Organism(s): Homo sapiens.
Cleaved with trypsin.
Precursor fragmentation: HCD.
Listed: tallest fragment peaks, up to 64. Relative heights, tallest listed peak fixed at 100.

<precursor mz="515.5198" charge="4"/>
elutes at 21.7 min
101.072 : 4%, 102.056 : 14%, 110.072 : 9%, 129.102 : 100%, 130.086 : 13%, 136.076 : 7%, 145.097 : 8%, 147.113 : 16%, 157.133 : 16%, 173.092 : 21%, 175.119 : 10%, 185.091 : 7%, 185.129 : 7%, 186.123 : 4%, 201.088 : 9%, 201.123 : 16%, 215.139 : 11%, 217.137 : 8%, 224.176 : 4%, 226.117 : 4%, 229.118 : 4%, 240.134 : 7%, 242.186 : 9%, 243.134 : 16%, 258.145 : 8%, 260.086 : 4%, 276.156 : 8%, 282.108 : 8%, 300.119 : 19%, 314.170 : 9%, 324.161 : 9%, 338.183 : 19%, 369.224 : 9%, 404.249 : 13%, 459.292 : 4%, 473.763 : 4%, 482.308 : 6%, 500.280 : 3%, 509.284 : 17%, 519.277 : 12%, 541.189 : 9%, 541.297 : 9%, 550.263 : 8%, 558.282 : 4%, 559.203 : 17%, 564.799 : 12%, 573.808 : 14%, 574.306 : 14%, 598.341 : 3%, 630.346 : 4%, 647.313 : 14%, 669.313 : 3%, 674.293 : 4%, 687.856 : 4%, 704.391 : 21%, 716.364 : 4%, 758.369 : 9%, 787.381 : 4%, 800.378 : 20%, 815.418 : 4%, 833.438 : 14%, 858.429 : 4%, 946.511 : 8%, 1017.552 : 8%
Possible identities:
1. KLPSDSGDLEALEGKDKEK (very high)
PTMs: none; Molecular formula: C87H147N23O34; Monoisotopic mass: 2058.0481 Da; Precursor error: +1.0 ppm; Explained intensity: 60%; Bonds covered: 14 of 18; Source protein: Ribosome quality control complex subunit NEMF (NEMF, O60524); Protein positions: 828-846; Residues whose order the peaks leave open: K1-L2, P3-D5, G14-K15
Assignments:
101.072 : 4% unassigned, 102.056 : 14% imm(E), 110.072 : 9% unassigned, 129.102 : 100% y1-18, 130.086 : 13% y1-17, 136.076 : 7% unassigned, 145.097 : 8% unassigned, 147.113 : 16% y1, 157.133 : 16% unassigned, 173.092 : 21% unassigned, 175.119 : 10% unassigned, 185.091 : 7% unassigned, 185.129 : 7% unassigned, 186.123 : 4% unassigned, 201.088 : 9% unassigned, 201.123 : 16% unassigned, 215.139 : 11% unassigned, 217.137 : 8% unassigned, 224.176 : 4% b2-18, 226.117 : 4% unassigned, 229.118 : 4% unassigned, 240.134 : 7% unassigned, 242.186 : 9% b2, 243.134 : 16% unassigned, 258.145 : 8% y2-18, 260.086 : 4% internal DSG, 276.156 : 8% y2, 282.108 : 8% internal PSD-18, 300.119 : 19% internal PSD, 314.170 : 9% internal LEA, 324.161 : 9% unassigned, 338.183 : 19% unassigned, 369.224 : 9% unassigned, 404.249 : 13% y3, 459.292 : 4% unassigned, 473.763 : 4% y8^2, 482.308 : 6% unassigned, 500.280 : 3% y9-18^2, 509.284 : 17% y9^2, 519.277 : 12% y4, 541.189 : 9% unassigned, 541.297 : 9% b5, 550.263 : 8% unassigned, 558.282 : 4% unassigned, 559.203 : 17% internal PSDSGD, 564.799 : 12% y10-18^2, 573.808 : 14% y10^2, 574.306 : 14% y10^2+i, 598.341 : 3% unassigned, 630.346 : 4% y11^2, 647.313 : 14% unassigned, 669.313 : 3% unassigned, 674.293 : 4% unassigned, 687.856 : 4% y12^2, 704.391 : 21% y6, 716.364 : 4% y13^2, 758.369 : 9% unassigned, 787.381 : 4% unassigned, 800.378 : 20% b8, 815.418 : 4% y7-18, 833.438 : 14% y7, 858.429 : 4% unassigned, 946.511 : 8% y8, 1017.552 : 8% y9